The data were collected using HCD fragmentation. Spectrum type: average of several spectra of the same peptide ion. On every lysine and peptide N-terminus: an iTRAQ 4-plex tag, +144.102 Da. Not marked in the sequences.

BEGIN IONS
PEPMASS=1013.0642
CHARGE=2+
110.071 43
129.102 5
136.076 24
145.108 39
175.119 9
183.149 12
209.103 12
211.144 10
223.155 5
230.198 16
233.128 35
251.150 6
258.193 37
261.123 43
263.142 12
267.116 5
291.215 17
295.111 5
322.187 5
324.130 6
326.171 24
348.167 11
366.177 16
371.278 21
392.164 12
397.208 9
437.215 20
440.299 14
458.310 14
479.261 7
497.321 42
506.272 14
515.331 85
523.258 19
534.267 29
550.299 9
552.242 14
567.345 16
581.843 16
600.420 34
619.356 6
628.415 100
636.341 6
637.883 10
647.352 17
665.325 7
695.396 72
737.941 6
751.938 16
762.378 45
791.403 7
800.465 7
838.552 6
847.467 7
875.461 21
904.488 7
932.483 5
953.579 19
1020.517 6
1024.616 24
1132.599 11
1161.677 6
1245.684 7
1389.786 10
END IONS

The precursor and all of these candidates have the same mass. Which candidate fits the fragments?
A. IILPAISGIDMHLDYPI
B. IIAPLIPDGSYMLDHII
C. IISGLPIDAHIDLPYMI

(C)

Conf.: 99%
Fragment annotation: {"110.071": "imm. H", "136.076": "imm. Y", "145.108": "whole tag", "183.149": "internal-LP-CO", "209.103": "internal-AH", "211.144": "internal-LP", "223.155": "internal-HI-CO", "230.198": "a1", "233.128": "internal-PY-CO", "251.150": "internal-HI", "258.193": "b1", "261.123": "internal-PY", "263.142": "y2", "267.116": "internal-YM-CO", "295.111": "internal-YM", "322.187": "internal-AHI", "324.130": "internal-DAH", "326.171": "internal-PID", "366.177": "internal-HID", "371.278": "b2", "392.164": "internal-PYM", "397.208": "internal-PIDA", "437.215": "internal-IDAH", "440.299": "b3-H2O", "458.310": "b3", "479.261": "internal-HIDL", "497.321": "b4-H2O", "515.331": "b4", "523.258": "y4", "534.267": "internal-PIDAH", "600.420": "a5", "628.415": "b5", "636.341": "y5", "637.883": "b11++", "647.352": "internal-PIDAHI", "695.396": "b12++", "751.938": "b13++", "800.465": "b14++", "838.552": "b7", "875.461": "y16-H2O++", "953.579": "b8", "1024.616": "b9", "1161.677": "b10", "1389.786": "b12"}